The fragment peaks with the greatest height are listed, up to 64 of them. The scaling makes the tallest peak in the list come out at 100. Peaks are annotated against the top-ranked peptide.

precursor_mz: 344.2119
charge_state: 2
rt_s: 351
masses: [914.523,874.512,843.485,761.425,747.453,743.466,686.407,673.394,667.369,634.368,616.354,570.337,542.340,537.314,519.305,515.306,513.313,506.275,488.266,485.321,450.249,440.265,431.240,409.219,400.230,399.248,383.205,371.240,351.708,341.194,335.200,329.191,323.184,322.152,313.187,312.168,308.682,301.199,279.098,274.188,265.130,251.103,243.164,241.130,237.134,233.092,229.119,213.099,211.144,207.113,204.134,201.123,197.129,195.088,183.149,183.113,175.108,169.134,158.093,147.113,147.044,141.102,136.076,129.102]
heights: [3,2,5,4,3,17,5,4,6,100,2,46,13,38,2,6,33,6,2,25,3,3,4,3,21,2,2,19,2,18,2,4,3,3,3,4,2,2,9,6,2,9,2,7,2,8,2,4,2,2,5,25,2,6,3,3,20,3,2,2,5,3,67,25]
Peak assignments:
y2	175.11
b3	329.19
b4	400.23
b5	513.31
b6	570.34
b2-NH3	241.13
b3-NH3	312.17
b4-NH3	383.21
a3	301.20
a5	485.32
a6	542.34
parent-H2O 2+	335.20
int(AALG)	313.19
Assignment: TRAALGV
Certainty: 85%
Molecular formula: C29H54N10O9 | Theoretical neutral mass: 686.4075 Da | Share of listed intensity explained: 28% | Bond coverage: 4 of 6 | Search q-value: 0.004 | Source protein: Alpha-fetoprotein (AFP, A0A0D9QXN2) | Protein positions: 603-609

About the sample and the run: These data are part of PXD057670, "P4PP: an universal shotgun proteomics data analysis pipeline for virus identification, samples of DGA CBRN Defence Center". Peptides were produced with trypsin as the protease. Spectra from Q Exactive.